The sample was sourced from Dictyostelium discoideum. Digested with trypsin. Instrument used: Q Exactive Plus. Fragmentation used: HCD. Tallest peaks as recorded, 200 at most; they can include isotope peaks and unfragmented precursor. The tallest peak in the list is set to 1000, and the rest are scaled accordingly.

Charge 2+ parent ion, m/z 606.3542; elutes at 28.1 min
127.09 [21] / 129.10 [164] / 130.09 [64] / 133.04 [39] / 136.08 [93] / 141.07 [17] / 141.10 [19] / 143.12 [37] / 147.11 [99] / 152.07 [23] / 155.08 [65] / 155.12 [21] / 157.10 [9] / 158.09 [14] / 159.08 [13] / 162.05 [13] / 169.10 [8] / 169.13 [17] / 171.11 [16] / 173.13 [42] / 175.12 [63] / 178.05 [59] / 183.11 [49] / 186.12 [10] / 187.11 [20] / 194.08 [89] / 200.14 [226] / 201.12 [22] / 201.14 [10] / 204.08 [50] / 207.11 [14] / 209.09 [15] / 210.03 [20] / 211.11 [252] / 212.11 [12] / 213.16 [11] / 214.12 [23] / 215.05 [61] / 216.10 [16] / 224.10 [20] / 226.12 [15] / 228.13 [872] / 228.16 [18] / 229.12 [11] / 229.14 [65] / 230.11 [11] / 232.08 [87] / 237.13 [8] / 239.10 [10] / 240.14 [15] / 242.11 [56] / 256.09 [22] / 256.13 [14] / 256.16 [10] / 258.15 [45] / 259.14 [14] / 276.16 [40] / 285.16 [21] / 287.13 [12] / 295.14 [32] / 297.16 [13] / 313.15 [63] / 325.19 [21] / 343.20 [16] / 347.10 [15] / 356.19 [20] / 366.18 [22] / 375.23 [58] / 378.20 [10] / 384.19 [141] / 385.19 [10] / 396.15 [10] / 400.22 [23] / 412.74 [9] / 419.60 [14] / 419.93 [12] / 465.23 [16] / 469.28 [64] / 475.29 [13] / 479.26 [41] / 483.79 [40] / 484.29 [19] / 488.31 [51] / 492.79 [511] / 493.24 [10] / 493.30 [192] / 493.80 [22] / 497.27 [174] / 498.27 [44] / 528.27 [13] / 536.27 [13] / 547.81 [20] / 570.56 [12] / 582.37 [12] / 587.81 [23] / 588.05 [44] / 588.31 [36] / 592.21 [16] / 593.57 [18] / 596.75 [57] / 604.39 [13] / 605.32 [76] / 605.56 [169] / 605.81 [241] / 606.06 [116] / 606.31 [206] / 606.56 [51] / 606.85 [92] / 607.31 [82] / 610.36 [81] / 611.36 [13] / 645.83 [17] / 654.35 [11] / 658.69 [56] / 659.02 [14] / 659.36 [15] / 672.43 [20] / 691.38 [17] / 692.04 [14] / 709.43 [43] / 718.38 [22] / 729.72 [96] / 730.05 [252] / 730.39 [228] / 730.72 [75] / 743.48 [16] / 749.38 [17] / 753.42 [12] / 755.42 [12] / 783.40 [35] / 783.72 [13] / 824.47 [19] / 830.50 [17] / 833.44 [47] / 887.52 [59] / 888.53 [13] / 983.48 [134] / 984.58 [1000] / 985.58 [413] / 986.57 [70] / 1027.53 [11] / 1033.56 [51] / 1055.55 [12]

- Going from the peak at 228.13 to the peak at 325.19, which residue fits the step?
  The gap comes to 97.06. The residue that fits is proline (P), residue mass 97.05.

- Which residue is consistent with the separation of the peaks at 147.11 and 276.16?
  The observed gap, 129.05, agrees with the residue mass of glutamate (E), 129.04.

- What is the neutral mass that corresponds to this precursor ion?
  1210.694 Da, from (m/z − 1.00728) × 2.

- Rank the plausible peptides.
  VQPGSAALIVEK - 99%

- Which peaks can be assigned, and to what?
  - y1, 147.11
- y2, 276.16
- y3, 375.23
- y4, 488.31
- y6, 672.43
- y7, 743.48
- y8, 830.50
- y9, 887.52
- y10, 984.58
- y10 2+, 492.79
- b2, 228.13
- b3, 325.19
- y1-H2O, 129.10
- y1-NH3, 130.09
- y2-H2O, 258.15
- y10-H2O 2+, 483.79
- y11-H2O 2+, 547.81
- b2-NH3, 211.11
- a2, 200.14
- int PG-CO, 127.09
- int SA-H2O, 141.07
- int PG, 155.08
- int SA, 159.08
- int VE-CO, 201.12
- int IV, 213.16
- int GSA, 216.10
- int PGS-H2O, 224.10
- int QP, 226.12
- int VE, 229.12
- int SAA, 230.11
- int PGS, 242.11
- int AAL, 256.16
- int GSAA, 287.13
- int PGSA, 313.15
- int SAAL, 343.20
- int PGSAA, 384.19
- int PGSAAL, 497.27
- a2 M+1, 201.14
- b2 M+1, 229.14
- int PGSAA M+1, 385.19
- y10-H2O 2+ M+1, 484.29
- y10 2+ M+1, 493.30
- y10 2+ M+2, 493.80
- int PGSAAL M+1, 498.27
- y9 M+1, 888.53
- y10 M+1, 985.58

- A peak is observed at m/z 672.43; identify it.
  The peak at m/z 672.43 is y6: the last 6 residues (ALIVEK), charge 1+.